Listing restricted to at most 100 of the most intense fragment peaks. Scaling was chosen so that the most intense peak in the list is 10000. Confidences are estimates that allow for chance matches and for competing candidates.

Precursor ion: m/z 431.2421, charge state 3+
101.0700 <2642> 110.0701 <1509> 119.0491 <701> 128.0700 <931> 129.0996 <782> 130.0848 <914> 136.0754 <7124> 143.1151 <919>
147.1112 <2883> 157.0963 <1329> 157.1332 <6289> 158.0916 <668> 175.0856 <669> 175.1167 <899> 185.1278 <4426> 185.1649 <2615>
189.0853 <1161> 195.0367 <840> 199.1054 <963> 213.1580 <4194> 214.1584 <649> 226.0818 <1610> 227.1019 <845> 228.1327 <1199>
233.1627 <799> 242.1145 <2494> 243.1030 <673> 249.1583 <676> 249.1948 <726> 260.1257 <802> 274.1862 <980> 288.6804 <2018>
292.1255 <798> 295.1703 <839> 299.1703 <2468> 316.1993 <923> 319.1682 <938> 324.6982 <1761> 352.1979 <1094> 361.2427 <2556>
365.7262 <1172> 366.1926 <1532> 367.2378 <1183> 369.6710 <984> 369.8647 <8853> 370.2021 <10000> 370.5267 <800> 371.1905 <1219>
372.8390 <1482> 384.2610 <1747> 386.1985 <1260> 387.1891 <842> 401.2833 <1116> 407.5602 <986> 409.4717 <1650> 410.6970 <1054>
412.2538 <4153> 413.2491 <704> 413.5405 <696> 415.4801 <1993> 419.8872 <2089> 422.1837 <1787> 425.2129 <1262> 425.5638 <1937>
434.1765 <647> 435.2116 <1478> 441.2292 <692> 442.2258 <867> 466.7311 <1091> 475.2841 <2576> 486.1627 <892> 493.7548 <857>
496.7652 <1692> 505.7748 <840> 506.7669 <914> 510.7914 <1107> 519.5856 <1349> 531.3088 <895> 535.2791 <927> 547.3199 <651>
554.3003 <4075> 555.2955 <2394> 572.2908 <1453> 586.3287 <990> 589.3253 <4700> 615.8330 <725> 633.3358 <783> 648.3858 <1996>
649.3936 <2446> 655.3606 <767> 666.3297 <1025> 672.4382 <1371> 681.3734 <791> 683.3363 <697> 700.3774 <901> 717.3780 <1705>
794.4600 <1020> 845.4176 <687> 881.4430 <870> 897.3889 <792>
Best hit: LNAIYQNNLTK, 90%
Calculated monoisotopic mass: 1290.6932 Da
Share of listed intensity explained: 24%
Neutral mass: 1290.704 Da
Order not shown by the fragments: L1-N2, L9-T10
Ion assignments: 147.1112 (y(1)) | 361.2427 (y(3)) | 475.2841 (y(4)) | 589.3253 (y(5)) | 295.1703 (y(5)(2+)) | 717.3780 (y(6)) | 228.1327 (b(2)) | 299.1703 (b(3)) | 412.2538 (b(4)) | 129.0996 (y(1)-H2O) | 130.0848 (y(1)-NH3) | 572.2908 (y(5)-NH3) | 384.2610 (a(4)) | 425.5638 (prec-NH3(3+)) | 101.0700 (Imm-Q) | 136.0754 (Imm-Y)

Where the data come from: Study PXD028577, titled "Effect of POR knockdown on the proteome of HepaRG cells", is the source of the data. The origin of the sample is Homo sapiens. Conditions of this sample: strain: HepaRG; material: differentiated HepaRG cells. The proteins were cleaved with trypsin. Analysis was carried out on 6550 iFunnel Q-TOF LC/MS.